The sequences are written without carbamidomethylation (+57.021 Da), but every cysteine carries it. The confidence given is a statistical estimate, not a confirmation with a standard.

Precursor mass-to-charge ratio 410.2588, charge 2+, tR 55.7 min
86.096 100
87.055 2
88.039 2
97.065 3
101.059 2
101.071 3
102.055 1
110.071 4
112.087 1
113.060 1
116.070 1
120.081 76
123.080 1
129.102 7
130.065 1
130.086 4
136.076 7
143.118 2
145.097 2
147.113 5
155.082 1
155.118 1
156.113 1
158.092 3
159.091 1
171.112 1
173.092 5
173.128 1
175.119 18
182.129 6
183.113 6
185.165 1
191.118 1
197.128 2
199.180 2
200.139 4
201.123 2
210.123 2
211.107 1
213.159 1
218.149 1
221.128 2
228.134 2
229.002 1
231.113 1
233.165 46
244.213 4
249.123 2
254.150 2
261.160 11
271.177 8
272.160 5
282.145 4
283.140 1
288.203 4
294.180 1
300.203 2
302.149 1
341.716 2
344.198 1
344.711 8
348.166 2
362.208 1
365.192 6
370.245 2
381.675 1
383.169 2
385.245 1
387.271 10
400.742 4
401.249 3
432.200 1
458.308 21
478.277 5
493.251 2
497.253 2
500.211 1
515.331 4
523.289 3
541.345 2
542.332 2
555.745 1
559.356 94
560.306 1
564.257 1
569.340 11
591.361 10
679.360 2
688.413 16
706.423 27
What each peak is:
* 175.119 = y1+
* 288.203 = y2+
* 387.271 = y3+
* 458.308 = y4+
* 559.356 = y5+
* 706.423 = y6+
* 261.160 = b2+
* 362.208 = b3+
* 158.092 = y1-NH3+
* 271.177 = y2-NH3+
* 370.245 = y3-NH3+
* 541.345 = y5-H2O+
* 542.332 = y5-NH3+
* 688.413 = y6-H2O+
* 344.711 = y6-H2O++
* 344.198 = b3-H2O+
* 233.165 = a2+
* 401.249 = precursor-H2O++
* 143.118 = AV-CO internal
* 145.097 = TA-CO internal
* 155.082 = TA-H2O internal
* 171.112 = AV internal
* 173.092 = TA internal
* 185.165 = VI-CO internal
* 213.159 = VI internal
* 221.128 = FT-CO internal
* 231.113 = FT-H2O internal
* 249.123 = FT internal
* 254.150 = TAV-H2O internal
* 272.160 = TAV internal
* 385.245 = TAVI internal
* 86.096 = immonium L/I
* 112.087 = immonium R-NH3
* 120.081 = immonium F
Possible peptides:
* LFTAVIR, near certain
Calculated mass: 818.5014 Da
Precursor error: +2.0 ppm
Share of listed intensity explained: 75%
Cleavages seen: 6 of 6
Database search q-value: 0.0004
From protein: Uncharacterized protein (EHI_167700, C4M7Z1)

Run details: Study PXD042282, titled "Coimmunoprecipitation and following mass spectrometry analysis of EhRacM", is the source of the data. The sample comes from Entamoeba histolytica HM-1:IMSS. Experimental condition: strain: HM-1:IMSS; material: trophozoites; genotype: HA-EhRacM overexpression; treatment: DSP crosslinking; medium: BIS medium; extract: anti-HA co-immunoprecipitation eluate. Protease used: trypsin. These spectra were measured on Orbitrap Fusion Lumos.